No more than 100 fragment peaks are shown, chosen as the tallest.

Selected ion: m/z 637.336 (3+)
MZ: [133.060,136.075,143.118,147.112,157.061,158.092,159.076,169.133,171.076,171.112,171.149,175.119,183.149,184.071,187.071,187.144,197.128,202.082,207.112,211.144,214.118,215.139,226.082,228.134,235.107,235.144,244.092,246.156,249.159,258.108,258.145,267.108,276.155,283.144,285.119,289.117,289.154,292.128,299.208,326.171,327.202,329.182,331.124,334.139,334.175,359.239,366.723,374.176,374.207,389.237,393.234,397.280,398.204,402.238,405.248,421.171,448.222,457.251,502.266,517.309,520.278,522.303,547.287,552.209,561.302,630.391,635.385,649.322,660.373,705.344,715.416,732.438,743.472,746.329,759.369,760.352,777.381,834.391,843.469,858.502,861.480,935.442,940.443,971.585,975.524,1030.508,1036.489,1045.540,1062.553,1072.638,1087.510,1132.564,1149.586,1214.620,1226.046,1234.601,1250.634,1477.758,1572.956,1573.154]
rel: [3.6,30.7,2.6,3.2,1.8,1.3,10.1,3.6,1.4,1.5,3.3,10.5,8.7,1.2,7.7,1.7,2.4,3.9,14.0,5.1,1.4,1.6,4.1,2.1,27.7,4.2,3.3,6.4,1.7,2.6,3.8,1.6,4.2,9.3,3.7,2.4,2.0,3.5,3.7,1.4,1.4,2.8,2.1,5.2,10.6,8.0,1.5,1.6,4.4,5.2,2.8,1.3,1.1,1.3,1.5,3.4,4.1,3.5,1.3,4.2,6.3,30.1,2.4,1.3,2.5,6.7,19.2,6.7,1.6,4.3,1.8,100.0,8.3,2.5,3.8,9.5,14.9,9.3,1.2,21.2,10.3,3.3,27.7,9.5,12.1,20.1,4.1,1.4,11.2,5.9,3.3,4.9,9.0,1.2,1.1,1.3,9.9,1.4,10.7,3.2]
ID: YAVVGGITSSNEPLYIAR
Match probability: 99%
Calculated mass: 1908.9945 Da | Bonds covered: 15 of 17 | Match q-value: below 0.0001 | Protein match: DUF3421 domain-containing protein (G4V7P2) | Protein positions: 99-116 | Organism: Schistosoma mansoni | Observed mass: 1908.986 Da | Residues the ladder does not order: Y1-A2
Assignments:
- 175.12: y1
- 246.16: y2
- 359.24: y3
- 522.30: y4
- 635.39: y5
- 732.44: y6
- 366.72: y6 2+
- 861.48: y7
- 975.52: y8
- 1062.55: y9
- 1149.59: y10
- 1250.63: y11
- 1477.76: y14
- 235.11: b2
- 334.18: b3
- 547.29: b6
- 660.37: b7
- 158.09: y1-NH3
- 715.42: y6-NH3
- 843.47: y7-H2O
- 1132.56: y10-NH3
- 207.11: a2
- 143.12: int(AV-CO)
- 171.11: int(AV)
- 183.15: int(PL-CO)
- 184.07: int(SN-H2O)
- 187.14: int(IT-CO)
- 197.13: int(IT-H2O)
- 202.08: int(SN)
- 211.14: int(PL)
- 214.12: int(VGG)
- 215.14: int(IT)
- 226.08: int(NE-H2O)
- 228.13: int(GGI)
- 244.09: int(NE)
- 327.20: int(AVVG)
- 329.18: int(GGIT)
- 331.12: int(SNE)
- 374.21: int(PLY)
- 136.08: imm. Y
Apparently also in the isolation window: DAFYQEMLEK, 2+, precursor 637.29. Ions: y1 147.11, b2 187.07, y2 276.16, b3 334.14, y3 389.24, y4 520.28, y5 649.32, y6 777.38, y7 940.44, y8 1087.51

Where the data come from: Source species: Schistosoma mansoni. Sample conditions: material: esophageal fragment of adult worm; time: adult, 45 days after mouse infection. The protease here was trypsin. The instrument in this experiment was Q Exactive HF.